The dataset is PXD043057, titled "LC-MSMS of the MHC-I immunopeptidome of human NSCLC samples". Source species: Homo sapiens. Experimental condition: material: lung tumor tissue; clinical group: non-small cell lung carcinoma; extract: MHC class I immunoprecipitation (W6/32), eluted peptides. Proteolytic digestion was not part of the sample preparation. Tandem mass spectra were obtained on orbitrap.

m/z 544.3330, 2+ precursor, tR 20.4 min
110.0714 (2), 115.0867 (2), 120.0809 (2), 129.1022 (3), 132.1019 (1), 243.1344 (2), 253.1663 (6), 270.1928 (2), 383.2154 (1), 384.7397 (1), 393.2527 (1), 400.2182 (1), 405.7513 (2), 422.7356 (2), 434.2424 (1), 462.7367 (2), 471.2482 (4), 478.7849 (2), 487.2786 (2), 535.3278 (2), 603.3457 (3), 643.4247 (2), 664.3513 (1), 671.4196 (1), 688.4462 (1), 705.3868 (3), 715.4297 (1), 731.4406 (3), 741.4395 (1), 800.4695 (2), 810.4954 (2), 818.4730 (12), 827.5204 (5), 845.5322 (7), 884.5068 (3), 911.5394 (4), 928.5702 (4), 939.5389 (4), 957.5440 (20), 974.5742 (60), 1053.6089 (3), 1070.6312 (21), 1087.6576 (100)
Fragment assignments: [(132.10, "y1 +L"), (603.35, "y5"), (731.44, "y6 +K"), (818.47, "y7 +S"), (974.57, "y8 +R"), (270.19, "b2 +IR"), (671.42, "b6"), (827.52, "b7 +R"), (478.78, "b8^2 +E"), (243.13, "y2-H2O"), (400.22, "y3-NH3"), (800.47, "y7-H2O"), (957.54, "y8-NH3"), (253.17, "b2-NH3"), (810.50, "b7-NH3"), (405.75, "b7-NH3^2"), (939.54, "b8-NH3"), (643.42, "a6"), (535.33, "parent-H2O^2"), (1087.66, "parent")]
Candidate: IRSKSVREL
Confidence: confident
Other possibilities: none close
Formula: C46H86N16O14 | Calculated mass: 1086.6509 Da | Error: +0.5 ppm | Bond coverage: 7 of 8